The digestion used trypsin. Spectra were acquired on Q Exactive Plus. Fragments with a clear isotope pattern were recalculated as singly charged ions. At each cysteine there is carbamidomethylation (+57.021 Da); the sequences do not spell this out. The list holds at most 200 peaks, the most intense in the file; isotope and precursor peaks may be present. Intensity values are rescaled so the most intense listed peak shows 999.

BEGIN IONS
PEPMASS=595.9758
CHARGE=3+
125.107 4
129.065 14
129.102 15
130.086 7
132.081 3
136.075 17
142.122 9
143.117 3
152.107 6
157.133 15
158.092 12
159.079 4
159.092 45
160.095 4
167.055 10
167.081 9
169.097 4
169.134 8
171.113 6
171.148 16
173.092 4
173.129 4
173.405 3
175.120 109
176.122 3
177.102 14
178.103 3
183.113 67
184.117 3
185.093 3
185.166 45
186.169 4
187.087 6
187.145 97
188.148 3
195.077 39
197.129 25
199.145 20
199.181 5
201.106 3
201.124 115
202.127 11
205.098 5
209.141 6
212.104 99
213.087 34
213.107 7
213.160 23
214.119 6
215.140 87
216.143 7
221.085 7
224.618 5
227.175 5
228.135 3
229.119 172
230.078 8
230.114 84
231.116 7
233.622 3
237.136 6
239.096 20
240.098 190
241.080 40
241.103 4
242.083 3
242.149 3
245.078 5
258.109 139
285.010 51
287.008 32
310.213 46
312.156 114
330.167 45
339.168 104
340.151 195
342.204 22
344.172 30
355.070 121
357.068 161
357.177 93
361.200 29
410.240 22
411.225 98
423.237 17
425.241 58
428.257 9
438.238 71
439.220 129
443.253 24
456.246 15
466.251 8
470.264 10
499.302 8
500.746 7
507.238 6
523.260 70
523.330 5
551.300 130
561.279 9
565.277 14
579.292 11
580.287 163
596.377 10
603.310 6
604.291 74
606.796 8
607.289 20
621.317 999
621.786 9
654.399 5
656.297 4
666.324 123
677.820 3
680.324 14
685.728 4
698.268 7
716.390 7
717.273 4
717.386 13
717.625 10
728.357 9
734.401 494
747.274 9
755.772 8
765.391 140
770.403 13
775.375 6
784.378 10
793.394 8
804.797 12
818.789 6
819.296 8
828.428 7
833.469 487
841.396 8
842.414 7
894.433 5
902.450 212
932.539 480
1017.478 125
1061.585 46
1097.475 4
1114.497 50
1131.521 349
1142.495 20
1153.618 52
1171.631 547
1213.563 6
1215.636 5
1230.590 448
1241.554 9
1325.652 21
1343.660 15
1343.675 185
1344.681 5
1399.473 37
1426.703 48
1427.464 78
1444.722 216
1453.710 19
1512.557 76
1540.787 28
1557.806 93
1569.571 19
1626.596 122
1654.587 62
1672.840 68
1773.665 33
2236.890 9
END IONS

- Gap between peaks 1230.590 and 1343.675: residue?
  The peaks are 113.085 apart, matching leucine or isoleucine (L/I) with residue mass 113.084.

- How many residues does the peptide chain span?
  It has 15 residues.

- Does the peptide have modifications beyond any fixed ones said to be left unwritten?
  Modifications to report: none.

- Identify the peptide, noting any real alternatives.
  LDLTIVNDHVDQTFR, firm, 99%

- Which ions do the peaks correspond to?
  175.120 y1; 423.237 y3; 551.300 y4; 666.324 y5; 765.391 y6; 902.450 y7; 1017.478 y8; 1131.521 y9; 1230.590 y10; 1343.675 y11; 1444.722 y12; 1557.806 y13; 1672.840 y14; 229.119 b2; 342.204 b3; 443.253 b4; 158.092 y1-NH3; 1114.497 y9-NH3; 1213.563 y10-NH3; 606.796 y10-H2O(2+); 607.289 y10-NH3(2+); 1426.703 y12-H2O; 1540.787 y13-NH3; 770.403 y13-H2O(2+); 425.241 b4-H2O; 201.124 a2; 312.156 int. DLT-H2O; 330.167 int. DLT; 428.257 int. TIVN; 176.122 y1 13C; 202.127 a2 13C; 1344.681 y11 13C

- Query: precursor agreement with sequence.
  Since the calculated m/z is 595.9758, the error works out to -0.1 ppm.

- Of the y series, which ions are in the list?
  y1, y3, y4, y5, y6, y7, y8, y9, y10, y11, y12, y13 and y14.

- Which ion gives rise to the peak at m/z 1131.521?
  You are looking at y9 at m/z 1131.521, which corresponds to the last 9 residues (NDHVDQTFR), charge 1+.